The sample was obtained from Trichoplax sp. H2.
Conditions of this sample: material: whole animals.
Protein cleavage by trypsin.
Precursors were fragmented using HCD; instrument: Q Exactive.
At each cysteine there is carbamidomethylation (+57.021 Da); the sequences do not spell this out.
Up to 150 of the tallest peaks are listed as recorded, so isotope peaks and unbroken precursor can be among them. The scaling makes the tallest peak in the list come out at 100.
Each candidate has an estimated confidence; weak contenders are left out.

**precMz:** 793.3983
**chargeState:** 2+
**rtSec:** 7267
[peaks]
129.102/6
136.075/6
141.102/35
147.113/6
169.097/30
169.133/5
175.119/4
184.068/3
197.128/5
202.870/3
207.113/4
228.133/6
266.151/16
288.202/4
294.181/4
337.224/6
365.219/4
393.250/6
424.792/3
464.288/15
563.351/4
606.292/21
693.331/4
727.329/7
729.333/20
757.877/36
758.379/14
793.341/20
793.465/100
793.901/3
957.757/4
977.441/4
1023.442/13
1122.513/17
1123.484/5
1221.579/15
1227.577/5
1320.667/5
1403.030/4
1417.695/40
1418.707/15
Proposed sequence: APPVVVDNTSPGSSMK
Confidence in the match: 99%
PTMs: none | Molecular formula: C67H112N18O24S | Calculated mass: 1584.7818 Da | Cleavages seen: 9 of 15 | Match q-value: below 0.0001 | Source protein: MAGUK p55 subfamily member 7 (TRIADDRAFT_54413, B3RRY8) | Neutral mass: 1584.782 Da
Peak assignments:
129.102 y1-H2O
141.102 a2
147.113 y1
169.097 b2
169.133 int. PV-CO
197.128 int. PV
266.151 b3
294.181 int. PPV
337.224 a4
365.219 b4
393.250 int. PPVV
464.288 b5
563.351 b6
606.292 y6
693.331 y7
757.877 y15 2+
758.379 y15 2+ isotope
1023.442 y10
1122.513 y11
1221.579 y12
1320.667 y13
1417.695 y14
1418.707 y14 isotope